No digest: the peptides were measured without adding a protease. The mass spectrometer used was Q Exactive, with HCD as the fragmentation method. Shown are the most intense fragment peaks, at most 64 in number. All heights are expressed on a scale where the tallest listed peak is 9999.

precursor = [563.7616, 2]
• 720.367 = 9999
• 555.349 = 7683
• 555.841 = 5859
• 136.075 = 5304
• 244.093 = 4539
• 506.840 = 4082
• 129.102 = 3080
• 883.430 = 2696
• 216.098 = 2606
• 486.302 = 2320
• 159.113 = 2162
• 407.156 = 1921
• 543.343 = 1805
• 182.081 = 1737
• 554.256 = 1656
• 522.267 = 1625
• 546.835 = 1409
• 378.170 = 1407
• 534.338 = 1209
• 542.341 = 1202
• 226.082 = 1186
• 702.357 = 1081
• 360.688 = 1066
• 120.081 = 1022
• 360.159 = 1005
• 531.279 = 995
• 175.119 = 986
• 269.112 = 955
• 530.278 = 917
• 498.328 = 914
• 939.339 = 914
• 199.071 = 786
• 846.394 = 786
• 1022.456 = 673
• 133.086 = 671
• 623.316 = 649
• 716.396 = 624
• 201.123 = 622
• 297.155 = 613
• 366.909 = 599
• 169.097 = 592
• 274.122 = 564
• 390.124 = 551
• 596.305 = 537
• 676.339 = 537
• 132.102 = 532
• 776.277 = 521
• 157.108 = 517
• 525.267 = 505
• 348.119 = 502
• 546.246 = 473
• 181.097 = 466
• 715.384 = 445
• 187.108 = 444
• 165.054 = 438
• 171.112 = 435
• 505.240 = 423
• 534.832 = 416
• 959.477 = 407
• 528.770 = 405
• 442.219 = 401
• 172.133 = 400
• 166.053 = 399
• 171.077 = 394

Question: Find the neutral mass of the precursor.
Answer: Neutral mass = 2 × (m/z − 1.00728) = 1125.509 Da.

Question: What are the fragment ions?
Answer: {"imm Y": 136.075, "y1": 182.081, "a2": 216.098, "b2-H2O": 226.082, "b2": 244.093, "y2": 269.112, "y6++": 360.688, "b3": 407.156, "y7++": 442.219, "y4-NH3": 505.240, "y4": 522.267, "y5": 623.316, "y6-H2O": 702.357, "y6": 720.367, "y7": 883.430}

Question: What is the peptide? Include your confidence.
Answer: NEYPTPRSY - near certain

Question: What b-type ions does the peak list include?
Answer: b2 and b3.

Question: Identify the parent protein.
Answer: Uncharacterized protein C2orf74 (C2orf74, A8MZ97), residues 171 to 179.